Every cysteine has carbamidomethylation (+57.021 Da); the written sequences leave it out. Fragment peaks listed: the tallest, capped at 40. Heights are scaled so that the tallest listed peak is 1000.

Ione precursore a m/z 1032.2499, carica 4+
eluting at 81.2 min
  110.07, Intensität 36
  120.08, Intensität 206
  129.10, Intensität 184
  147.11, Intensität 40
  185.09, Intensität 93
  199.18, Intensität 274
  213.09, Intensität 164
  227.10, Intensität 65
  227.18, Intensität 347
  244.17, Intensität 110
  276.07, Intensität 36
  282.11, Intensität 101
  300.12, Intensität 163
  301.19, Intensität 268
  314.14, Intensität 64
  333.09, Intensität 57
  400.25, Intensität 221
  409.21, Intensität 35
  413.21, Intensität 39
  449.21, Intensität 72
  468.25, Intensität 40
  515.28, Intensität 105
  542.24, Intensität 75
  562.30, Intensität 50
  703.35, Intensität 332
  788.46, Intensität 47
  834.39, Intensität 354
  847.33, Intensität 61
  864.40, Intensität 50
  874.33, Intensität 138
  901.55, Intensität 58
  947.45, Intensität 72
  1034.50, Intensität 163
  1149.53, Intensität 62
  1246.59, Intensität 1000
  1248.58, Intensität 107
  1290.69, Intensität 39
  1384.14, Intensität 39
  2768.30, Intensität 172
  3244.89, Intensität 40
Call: IILPVDHICAASFAADAKPESIDGCDIPDSLMGMDVGPK
Confidence: 90%
Modified residues: only the fixed ones | Matched intensity: 87% | Backbone bonds with an ion: 16 of 38 | Observed mass: 4124.970 Da | Order not shown by the fragments: L3-H7, C9-S12, F13-D26, G33-M34
Annotation:
  110.07, Intensität 36 (imm(H))
  120.08, Intensität 206 (imm(F))
  129.10, Intensität 184 (y1-H2O)
  147.11, Intensität 40 (y1)
  185.09, Intensität 93 (int. PD-CO)
  199.18, Intensität 274 (a2)
  213.09, Intensität 164 (int. PD)
  227.10, Intensität 65 (int. PE)
  227.18, Intensität 347 (b2)
  244.17, Intensität 110 (y2)
  276.07, Intensität 36 (int. CD)
  282.11, Intensität 101 (int. PDS-H2O)
  300.12, Intensität 163 (int. PDS)
  301.19, Intensität 268 (y3)
  314.14, Intensität 64 (int. PES)
  333.09, Intensität 57 (int. DGC)
  400.25, Intensität 221 (y4)
  409.21, Intensität 35 (?)
  413.21, Intensität 39 (?)
  449.21, Intensität 72 (int. PVDH)
  468.25, Intensität 40 (?)
  515.28, Intensität 105 (y5)
  542.24, Intensität 75 (int. PESID)
  562.30, Intensität 50 (?)
  703.35, Intensität 332 (y7)
  788.46, Intensität 47 (b7)
  834.39, Intensität 354 (y8)
  847.33, Intensität 61 (?)
  864.40, Intensität 50 (?)
  874.33, Intensität 138 (?)
  901.55, Intensität 58 (b8)
  947.45, Intensität 72 (y9)
  1034.50, Intensität 163 (y10)
  1149.53, Intensität 62 (y11)
  1246.59, Intensität 1000 (y12)
  1248.58, Intensität 107 (?)
  1290.69, Intensität 39 (b12)
  1384.14, Intensität 39 (b26^2)
  2768.30, Intensität 172 (?)
  3244.89, Intensität 40 (?)

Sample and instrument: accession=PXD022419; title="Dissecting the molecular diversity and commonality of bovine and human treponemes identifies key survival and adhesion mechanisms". Experimental condition: material: cell pellet. Proteolysis was carried out with trypsin. Instrument | Q Exactive.